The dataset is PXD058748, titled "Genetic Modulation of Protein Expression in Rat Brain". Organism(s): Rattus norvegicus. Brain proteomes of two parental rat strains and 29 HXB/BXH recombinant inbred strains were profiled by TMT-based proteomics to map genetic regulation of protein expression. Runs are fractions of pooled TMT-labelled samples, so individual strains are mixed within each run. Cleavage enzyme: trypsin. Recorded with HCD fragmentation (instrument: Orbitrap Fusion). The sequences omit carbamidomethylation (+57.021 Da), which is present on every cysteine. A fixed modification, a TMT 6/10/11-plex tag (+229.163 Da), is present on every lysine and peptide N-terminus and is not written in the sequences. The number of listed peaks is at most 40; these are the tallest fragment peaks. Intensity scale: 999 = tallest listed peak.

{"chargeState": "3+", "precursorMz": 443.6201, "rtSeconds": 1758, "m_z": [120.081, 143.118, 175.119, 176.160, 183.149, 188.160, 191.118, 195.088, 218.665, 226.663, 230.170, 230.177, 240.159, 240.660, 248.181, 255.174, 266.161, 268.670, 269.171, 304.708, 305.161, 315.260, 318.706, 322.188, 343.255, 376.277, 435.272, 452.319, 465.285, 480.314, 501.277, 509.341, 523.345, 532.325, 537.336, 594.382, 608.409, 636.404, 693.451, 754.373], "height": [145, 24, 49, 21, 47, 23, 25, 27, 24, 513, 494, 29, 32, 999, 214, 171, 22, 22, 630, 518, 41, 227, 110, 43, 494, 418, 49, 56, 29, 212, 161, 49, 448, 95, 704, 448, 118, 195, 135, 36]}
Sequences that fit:
* IHGVVAFK [99%]
PTMs: only the fixed ones
Theoretical neutral mass: 1327.8382 Da
Intensity explained: 73%
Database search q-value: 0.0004
Stretches of unproven order: none
Fragment annotation:
ion	m/z
b2^2+	240.660
b3	537.336
b3^2+	269.171
b1	343.255
intact tag	230.170
y2	523.345
y3	594.382
y1	376.277
a1	315.260
b2	480.314
b4	636.404
Imm-F	120.081
y4	693.451
a4	608.409
b4^2+	318.706
a2	452.319
a3	509.341
int HG	195.088